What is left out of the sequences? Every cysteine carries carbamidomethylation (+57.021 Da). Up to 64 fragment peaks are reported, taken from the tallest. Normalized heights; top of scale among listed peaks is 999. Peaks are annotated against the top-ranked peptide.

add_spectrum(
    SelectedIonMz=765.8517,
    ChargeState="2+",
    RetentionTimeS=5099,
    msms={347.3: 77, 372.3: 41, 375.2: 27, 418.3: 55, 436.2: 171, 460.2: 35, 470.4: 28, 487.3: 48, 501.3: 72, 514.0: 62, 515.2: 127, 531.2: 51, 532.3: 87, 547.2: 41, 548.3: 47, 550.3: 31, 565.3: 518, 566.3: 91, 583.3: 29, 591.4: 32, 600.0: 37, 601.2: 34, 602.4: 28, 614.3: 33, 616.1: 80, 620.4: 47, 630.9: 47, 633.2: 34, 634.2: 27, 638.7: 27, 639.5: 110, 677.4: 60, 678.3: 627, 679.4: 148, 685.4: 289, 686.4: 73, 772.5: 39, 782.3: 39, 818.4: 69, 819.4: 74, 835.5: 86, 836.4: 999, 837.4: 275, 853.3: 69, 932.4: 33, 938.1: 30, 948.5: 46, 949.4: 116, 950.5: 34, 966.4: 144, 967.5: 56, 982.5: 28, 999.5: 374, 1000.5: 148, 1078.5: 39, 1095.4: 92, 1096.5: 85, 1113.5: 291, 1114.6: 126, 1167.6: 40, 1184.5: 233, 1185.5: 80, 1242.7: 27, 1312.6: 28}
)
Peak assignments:
y(3): 436.2
y(4): 565.3
y(5): 678.3
y(6)(2+): 375.2
y(7): 836.4
y(8): 999.5
y(9): 1113.5
y(10): 1184.5
y(11): 1312.6
b(3): 347.3
b(5): 532.3
b(7): 782.3
b(8): 853.3
b(9): 966.4
b(10): 1095.4
b(11): 1242.7
y(4)-H2O: 547.2
y(7)-H2O: 818.4
y(7)-NH3: 819.4
y(8)-NH3: 982.5
y(10)-NH3: 1167.6
b(5)-NH3: 515.2
b(6)-H2O: 677.4
b(8)-H2O: 835.5
b(9)-H2O: 948.5
b(9)-NH3: 949.4
b(10)-NH3: 1078.5
y(4) iso1: 566.3
y(5) iso1: 679.4
y(7) iso1: 837.4
b(9)-NH3 iso1: 950.5
b(9) iso1: 967.5
y(8) iso1: 1000.5
y(9) iso1: 1114.6
y(10) iso1: 1185.5
Top hit: AFQANYSALEM[Oxidation]NR
Match probability: 70%
Competing matches: AFQANYSAIEM[Oxidation]NR, probability 25%
Measured neutral mass: 1529.689 Da

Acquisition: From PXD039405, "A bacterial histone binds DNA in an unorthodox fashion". Conditions of this sample: organism: Bdellovibrio bacteriovorus; material: cells; extract: sucrose gradient top fraction (soluble cytosolic proteins); method: LTQ Orbitrap Velos, CID, 120 min stepped gradient. Digestion enzyme: trypsin. Method used for fragmentation: CID. Fragments were measured at unit resolution, so match them within 0.5 m/z.